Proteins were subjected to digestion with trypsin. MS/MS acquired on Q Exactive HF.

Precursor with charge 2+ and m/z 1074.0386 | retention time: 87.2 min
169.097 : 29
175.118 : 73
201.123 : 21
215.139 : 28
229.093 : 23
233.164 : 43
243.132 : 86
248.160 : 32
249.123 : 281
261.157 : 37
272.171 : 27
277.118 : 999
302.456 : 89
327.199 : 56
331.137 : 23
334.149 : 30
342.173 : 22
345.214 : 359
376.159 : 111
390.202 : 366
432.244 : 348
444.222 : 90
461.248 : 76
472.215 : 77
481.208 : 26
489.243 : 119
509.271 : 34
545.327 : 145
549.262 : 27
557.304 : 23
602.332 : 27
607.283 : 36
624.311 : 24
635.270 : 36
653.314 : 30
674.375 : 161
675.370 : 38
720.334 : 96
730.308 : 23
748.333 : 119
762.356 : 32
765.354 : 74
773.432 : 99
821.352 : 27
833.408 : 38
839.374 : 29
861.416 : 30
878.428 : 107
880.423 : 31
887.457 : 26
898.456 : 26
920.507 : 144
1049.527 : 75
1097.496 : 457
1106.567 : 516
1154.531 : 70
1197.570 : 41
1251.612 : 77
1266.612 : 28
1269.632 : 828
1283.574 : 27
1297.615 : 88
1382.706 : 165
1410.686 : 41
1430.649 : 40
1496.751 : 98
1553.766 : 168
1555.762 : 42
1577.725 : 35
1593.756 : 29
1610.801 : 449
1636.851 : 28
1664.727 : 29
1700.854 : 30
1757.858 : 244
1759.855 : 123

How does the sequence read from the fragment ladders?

With a charge of 2+, the precursor at m/z 1074.0386 amounts to 2146.063 Da as a neutral molecule.

y series | from C-terminus | start H2O + H+ (19.018):
y2 248.160: +229.142 = a mass that would fit K + T
y3 345.214: +97.054 = P
y4 432.244: +87.030 = S
y5 545.327: +113.083 = L/I
y6 674.375: +129.048 = E
y7 773.432: +99.057 = V
y8 920.507: +147.075 = F
y? 1106.567: +186.060 = a mass that would fit W, or A + D, or E + G
y? 1269.632: +163.065 = Y
y? 1382.706: +113.074 = L/I
y? 1496.751: +114.045 = N
y? 1553.766: +57.015 = G
y? 1610.801: +57.035 = G
y? 1757.858: +147.057 = F
Remaining mass between the last y ion and MH+: 389.21 = residues left unassigned

The b ladder begins at 1.007 (a proton) and is read from the N-terminus:
b2 277.118: +276.111 = a mass that would fit E + F
b3 390.202: +113.084 = L/I
b? 765.354: +375.152 = residues left unassigned
b? 878.428: +113.074 = L/I

Partial sequence: {276.111}LFGGNLY{186.060}FVELSP{229.142}. L is written for L/I.

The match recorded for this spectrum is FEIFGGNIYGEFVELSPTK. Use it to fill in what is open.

- FE: calculated 276.111, observed 276.111
- GE: calculated 186.064, observed 186.060
- TK: calculated 229.143, observed 229.142
Peptide mass: 2146.062 Da (calculated).

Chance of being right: 0.99
Peak assignments:
201.123	internal LS
215.139	internal EI-28
229.093	internal GGN
233.164	internal IF-28
243.132	internal EI
248.160	y2
249.123	a2
261.157	internal IF
277.118	b2
327.199	y3-18
342.173	internal GGNI
345.214	y3
376.159	internal FGGN
390.202	b3
432.244	y4
545.327	y5
674.375	y6
748.333	b7-17
765.354	b7
773.432	y7
861.416	b8-17
878.428	b8
920.507	y8
1106.567	y10
1251.612	y11-18
1269.632	y11
1382.706	y12
1496.751	y13
1553.766	y14
1593.756	y15-17
1610.801	y15
1757.858	y16